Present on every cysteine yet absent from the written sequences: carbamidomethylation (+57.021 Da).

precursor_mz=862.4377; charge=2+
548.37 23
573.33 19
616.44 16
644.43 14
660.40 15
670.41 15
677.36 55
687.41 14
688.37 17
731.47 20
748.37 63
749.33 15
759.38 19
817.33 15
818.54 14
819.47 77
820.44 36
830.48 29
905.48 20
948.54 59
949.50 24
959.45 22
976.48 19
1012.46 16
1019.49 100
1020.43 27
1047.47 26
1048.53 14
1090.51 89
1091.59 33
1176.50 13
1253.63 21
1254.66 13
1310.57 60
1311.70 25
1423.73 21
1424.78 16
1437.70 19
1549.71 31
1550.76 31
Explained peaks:
548.37 → y4
677.36 → y5 +E
748.37 → y6 +A
819.47 → y7 +A
948.54 → y8 +E
1019.49 → y9 +A
1090.51 → y10 +A
1253.63 → y11 +Y
1310.57 → y12 +G
1423.73 → y13 +L
905.48 → b9
976.48 → b10 +A
1047.47 → b11 +A
1176.50 → b12 +E
1549.71 → b15 +M(ox)IL
660.40 → y5-NH3
731.47 → y6-NH3
616.44 → b6-H2O
687.41 → b7-H2O
688.37 → b7-NH3
759.38 → b8-NH3
959.45 → b10-NH3
749.33 → y6 M+1
820.44 → y7 M+1
949.50 → y8 M+1
1020.43 → y9 M+1
1048.53 → b11 M+1
1091.59 → y10 M+1
1254.66 → y11 M+1
1311.70 → y12 M+1
1424.78 → y13 M+1
1550.76 → b15 M+1
Sequence: NSVLGYAAEAAEM(ox)ILR
Probability: 99%
Modifications: oxidation on M13
Chemical formula: C74H122N20O25S
Calculated monoisotopic mass: 1722.8611 Da
Precursor mass error: -0.1 ppm
Backbone bonds with an ion: 11 of 15
Protein: CCT-beta (TCDM_04540, V5BL37)
Residues whose order the peaks leave open: N1-V3, M13-L15

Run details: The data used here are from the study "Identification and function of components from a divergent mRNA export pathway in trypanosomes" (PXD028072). Taxon: Trypanosoma cruzi Dm28c. Recorded for this sample: strain: Dm28c; treatment: pull-down bait TcSub2. Digestion protease: trypsin. Which instrument? LTQ Orbitrap XL ETD. Low-resolution MS/MS; allow 0.5 m/z on fragment masses.